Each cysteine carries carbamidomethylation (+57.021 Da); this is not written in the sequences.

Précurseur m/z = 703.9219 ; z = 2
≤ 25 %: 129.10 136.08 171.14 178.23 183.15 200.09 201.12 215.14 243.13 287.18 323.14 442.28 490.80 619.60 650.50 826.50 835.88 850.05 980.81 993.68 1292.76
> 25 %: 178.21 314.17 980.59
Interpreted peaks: internal SL at 201.12, a2 at 215.14, b2 at 243.13, b3 at 314.17, y4 at 442.28, y10(2+) at 490.80, y10 at 980.59
Ranked matches:
#1 LEALPGSLLAPLGR - 90%
Modifications: none
Molecular formula: C64H111N17O18
Precursor error: -0.0 ppm
Explained intensity: 60%
Bond coverage: 4 of 13
Neutral mass: 1405.829 Da
Order taken from the database: L1-E2, P5-A10, P11-R14

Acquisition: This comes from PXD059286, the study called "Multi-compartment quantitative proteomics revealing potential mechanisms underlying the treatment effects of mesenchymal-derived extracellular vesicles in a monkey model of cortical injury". Sample origin: Macaca mulatta. Conditions of this sample: material: depleted plasma; health: cortical injury of primary motor cortex; time: 14 days after injury (before second infusion). Protease: trypsin. Mass spectrometer Orbitrap Fusion Lumos, fragmentation HCD.